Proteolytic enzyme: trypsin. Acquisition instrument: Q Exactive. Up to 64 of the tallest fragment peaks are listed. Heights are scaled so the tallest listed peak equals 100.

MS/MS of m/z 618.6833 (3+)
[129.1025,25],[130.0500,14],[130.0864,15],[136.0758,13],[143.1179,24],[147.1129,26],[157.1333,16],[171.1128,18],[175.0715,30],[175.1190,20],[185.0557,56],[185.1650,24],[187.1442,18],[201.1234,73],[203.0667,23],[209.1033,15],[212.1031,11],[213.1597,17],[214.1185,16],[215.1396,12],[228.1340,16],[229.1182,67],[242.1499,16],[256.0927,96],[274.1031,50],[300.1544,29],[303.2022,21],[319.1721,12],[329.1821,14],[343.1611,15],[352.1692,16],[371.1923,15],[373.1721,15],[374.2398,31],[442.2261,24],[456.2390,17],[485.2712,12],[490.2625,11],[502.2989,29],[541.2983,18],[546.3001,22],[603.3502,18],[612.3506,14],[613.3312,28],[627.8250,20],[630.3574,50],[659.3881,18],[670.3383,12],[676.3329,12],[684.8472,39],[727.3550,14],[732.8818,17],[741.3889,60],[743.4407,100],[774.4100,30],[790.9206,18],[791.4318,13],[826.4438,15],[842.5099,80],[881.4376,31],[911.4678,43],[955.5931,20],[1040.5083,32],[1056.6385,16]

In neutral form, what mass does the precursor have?
(m/z − 1.00728) × 3 = 1853.028 Da.

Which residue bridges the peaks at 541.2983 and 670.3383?
Difference 129.0400, in line with glutamate (E) (residue mass 129.0426).

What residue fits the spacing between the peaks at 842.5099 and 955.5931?
They sit 113.0832 apart, and that matches leucine or isoleucine (L/I) (residue mass 113.0841).

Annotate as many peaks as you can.
y1 147.11
y3 303.20
y4 374.24
y5 502.30
y6 630.36
y7 743.44
y8 842.51
y9 955.59
y10 1056.64
b2 229.12
b3 300.15
b4 371.19
b5 442.23
b6 541.30
b7 670.34
b8 727.36
y1-H2O 129.10
y1-NH3 130.09
y5-NH3 485.27
y6-NH3 613.33
b10-H2O 881.44
a2 201.12
internal AV-CO 143.12
internal AV 171.11
internal LV-CO 185.17
internal TL-CO 187.14
internal LV 213.16
internal AAA 214.12
internal TL 215.14
internal AGV 228.13
internal LQ 242.15
internal EAAA 343.16

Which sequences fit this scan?
VEAAAVEGATLVLQQAGVK
Certainty: 99%
Apparently also in the isolation window: DSAVLNTLEHDINLSGR (3+, m/z 618.65): y1 175.12, b2 203.07, b3 274.10, y3 319.17, b4 373.17, y5 546.30, y6 659.39, y7 774.41, y8 911.47, y9 1040.51